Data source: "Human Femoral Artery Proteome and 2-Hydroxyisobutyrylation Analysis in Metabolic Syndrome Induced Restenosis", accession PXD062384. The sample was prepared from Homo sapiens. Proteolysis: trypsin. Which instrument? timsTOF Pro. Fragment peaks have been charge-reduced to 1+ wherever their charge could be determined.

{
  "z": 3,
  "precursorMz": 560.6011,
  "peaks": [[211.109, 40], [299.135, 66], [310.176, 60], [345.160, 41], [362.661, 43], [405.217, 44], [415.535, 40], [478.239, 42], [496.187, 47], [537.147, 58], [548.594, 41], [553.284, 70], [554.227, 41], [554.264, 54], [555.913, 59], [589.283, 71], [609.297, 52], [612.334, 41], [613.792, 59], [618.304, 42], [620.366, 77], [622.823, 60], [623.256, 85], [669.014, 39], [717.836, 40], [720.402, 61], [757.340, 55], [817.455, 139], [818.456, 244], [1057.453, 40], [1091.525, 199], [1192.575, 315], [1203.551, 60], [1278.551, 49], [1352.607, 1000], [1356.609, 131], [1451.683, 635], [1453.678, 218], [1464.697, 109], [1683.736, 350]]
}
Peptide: EVVC(+57.02)TNC(+57.02)PTGTTGKR
Est. probability: 0.99
Next best: none close
Intensity explained: 51%
From protein: Laminin subunit gamma-1 (LAMC1, P11047)
Peak annotations: 211.11 = b2-H2O; 310.18 = y6++; 717.84 = y13-NH3++; 720.40 = y7; 817.46 = y8; 1091.53 = y10; 1192.58 = y11; 1352.61 = y12; 1451.68 = y13